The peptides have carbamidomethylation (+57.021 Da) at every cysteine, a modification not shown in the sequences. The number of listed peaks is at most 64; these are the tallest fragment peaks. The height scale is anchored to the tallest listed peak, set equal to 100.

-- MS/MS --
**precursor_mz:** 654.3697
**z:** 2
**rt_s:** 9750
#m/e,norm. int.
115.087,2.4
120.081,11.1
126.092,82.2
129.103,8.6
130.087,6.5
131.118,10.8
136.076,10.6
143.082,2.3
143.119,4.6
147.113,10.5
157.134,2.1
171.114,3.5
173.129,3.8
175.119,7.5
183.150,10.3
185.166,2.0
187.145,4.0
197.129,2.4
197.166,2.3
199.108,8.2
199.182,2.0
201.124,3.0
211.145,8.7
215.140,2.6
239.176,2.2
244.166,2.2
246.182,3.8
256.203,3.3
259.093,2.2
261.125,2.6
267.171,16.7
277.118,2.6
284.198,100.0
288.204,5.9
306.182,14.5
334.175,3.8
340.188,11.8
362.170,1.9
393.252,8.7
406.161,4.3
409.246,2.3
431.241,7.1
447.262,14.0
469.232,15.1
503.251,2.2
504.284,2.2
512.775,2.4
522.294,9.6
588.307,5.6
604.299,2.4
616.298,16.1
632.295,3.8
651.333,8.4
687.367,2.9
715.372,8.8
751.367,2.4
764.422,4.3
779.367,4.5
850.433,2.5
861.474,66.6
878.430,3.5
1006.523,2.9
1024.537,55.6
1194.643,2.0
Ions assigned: imm(F) at 120.081 | imm(K(ac)-NH3) at 126.092 | y1-H2O at 129.103 | y1-NH3 at 130.087 | imm(Y) at 136.076 | imm(K(ac)) at 143.119 | y1 at 147.113 | internal-PL-CO at 183.150 | internal-PL at 211.145 | y2 at 246.182 | a2 at 256.203 | internal-EE at 259.093 | internal-YP at 261.125 | b2-NH3 at 267.171 | internal-EF at 277.118 | b2 at 284.198 | internal-K(+42.01)Y-CO at 306.182 | internal-K(+42.01)Y at 334.175 | internal-PLE at 340.188 | y3 at 393.252 | internal-EEF at 406.161 | y7 2+ at 431.241 | b3 at 447.262 | internal-PLEE at 469.232 | internal-YPLE at 503.251 | y4-H2O at 504.284 | y8 2+ at 512.775 | y4 at 522.294 | internal-PLEEF at 616.298 | y5 at 651.333 | internal-PLEEFV at 715.372 | y6 at 764.422 | y7 at 861.474 | y8-H2O at 1006.523 | y8 at 1024.537 | y9 at 1194.643
Sequence: LK(+42.01)YPLEEFVK
Chance of being right: 0.60
Alternative assignments: (+42.01)-LKYPLEEFVK (0.35)
Positional isomers that this scan does not fully resolve.
Protein's organism: Homo sapiens; Precursor neutral mass: 1306.725 Da

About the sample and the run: The specimen is from Homo sapiens. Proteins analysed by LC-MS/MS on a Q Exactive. Cleavage enzyme: trypsin. Fragmentation technique: HCD.